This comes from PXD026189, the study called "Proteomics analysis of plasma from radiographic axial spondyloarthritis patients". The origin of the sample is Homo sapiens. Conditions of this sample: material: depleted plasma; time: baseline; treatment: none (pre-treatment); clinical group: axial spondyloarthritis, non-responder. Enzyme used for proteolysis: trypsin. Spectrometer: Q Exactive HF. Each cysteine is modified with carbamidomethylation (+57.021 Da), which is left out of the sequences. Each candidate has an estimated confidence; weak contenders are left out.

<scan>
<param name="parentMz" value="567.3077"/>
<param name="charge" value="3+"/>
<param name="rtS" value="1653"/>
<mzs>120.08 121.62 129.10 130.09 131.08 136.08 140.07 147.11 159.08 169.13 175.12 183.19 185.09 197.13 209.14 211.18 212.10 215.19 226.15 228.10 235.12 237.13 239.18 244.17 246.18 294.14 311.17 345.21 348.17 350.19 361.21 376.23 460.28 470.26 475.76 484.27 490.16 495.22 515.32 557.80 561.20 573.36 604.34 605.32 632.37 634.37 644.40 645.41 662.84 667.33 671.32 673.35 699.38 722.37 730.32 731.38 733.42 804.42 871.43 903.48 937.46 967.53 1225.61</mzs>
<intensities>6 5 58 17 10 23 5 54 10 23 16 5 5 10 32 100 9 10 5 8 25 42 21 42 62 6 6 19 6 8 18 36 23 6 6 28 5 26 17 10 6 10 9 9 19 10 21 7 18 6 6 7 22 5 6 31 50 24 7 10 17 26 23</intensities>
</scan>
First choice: [Delta:H(2)C(2)]-LVHVEEPHTETVRK, fairly high, 85%
Error: -2.4 ppm
Share of listed intensity explained: 45%
Protein: Alpha-2-macroglobulin (A2M, P01023)
Neutral mass: 1698.901 Da
Residues the ladder does not order: L1-V2, P7-H8, E10-R13
Marked peaks:
211.18: a2
129.10: y1-18
147.11: y1
733.42: y6
376.23: b3
731.38: y12(2+)
484.27: y8(2+)
495.22: internal-HVEE
967.53: y8
1225.61: y10
239.18: b2
632.37: y5
662.84: y11(2+)
130.09: y1-17
604.34: b5
475.76: y8-17(2+)
722.37: y12-18(2+)